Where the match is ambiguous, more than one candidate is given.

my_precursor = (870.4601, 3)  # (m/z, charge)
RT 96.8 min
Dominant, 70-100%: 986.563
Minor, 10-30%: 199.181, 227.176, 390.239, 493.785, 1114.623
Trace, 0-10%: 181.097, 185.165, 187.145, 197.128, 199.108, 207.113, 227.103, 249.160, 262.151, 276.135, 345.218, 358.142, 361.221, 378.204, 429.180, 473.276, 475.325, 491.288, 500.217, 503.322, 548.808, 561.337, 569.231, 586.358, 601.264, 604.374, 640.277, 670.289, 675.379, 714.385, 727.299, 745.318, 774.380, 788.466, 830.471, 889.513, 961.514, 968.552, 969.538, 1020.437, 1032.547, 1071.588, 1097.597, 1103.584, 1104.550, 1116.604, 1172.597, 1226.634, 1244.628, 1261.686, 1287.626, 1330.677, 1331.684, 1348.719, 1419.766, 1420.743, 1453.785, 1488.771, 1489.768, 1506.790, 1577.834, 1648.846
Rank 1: LLYITPEMAASASFQPTLNSLVSR [99%]
Mods: none | Molecular formula: C117H189N29O36S | Monoisotopic mass: 2608.3571 Da | Error: +0.5 ppm | Explained intensity: 84% | Bond coverage: 19 of 23 | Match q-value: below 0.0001 | Source protein: ATP-dependent DNA helicase Q5 (Recql5, Q8VID5) | Protein positions: 125-148 | Taxon: Mus musculus | Residues the ladder does not order: P6-E7, S20-L21, S23-R24
Fragment ions: y9 (986.563), b2 (227.176), y10 (1114.623), b3 (390.239), a2 (199.181), y9++ (493.785), y6 (675.379), y12 (1348.719), y8 (889.513), y11 (1261.686), y7 (788.466), int(FQ) (276.135), y10-NH3 (1097.597), y9-NH3 (969.538), int(PEMAA) (500.217), y2 (262.151), y10-H2O++ (548.808), int(PE) (227.103), int(PEM) (358.142), y5 (561.337), b5 (604.374), y9-H2O (968.552), y14 (1506.790), b9 (1032.547), int(TP) (199.108), y12-NH3 (1331.684), b8 (961.514), int(LYIT) (491.288), int(YIT) (378.204), int(PEMA) (429.180), y3 (361.221), b10 (1103.584), b5-H2O (586.358), y13 (1419.766), b4 (503.322), y15 (1577.834), b7 (830.471), b13-H2O (1330.677), a4 (475.325), b11-H2O (1172.597), int(TP-H2O) (181.097), y16 (1648.846), y14-NH3 (1489.768), y14-H2O (1488.771)

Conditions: Species: Mus musculus. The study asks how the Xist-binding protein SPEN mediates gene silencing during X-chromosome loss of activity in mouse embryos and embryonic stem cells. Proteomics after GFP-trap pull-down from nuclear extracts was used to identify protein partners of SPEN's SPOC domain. Sample conditions: material: nuclear extract; extract: GFP-trap immunoprecipitate. The enzyme used for digestion was trypsin. Fragment spectra were generated by HCD and measured on Q Exactive HF-X.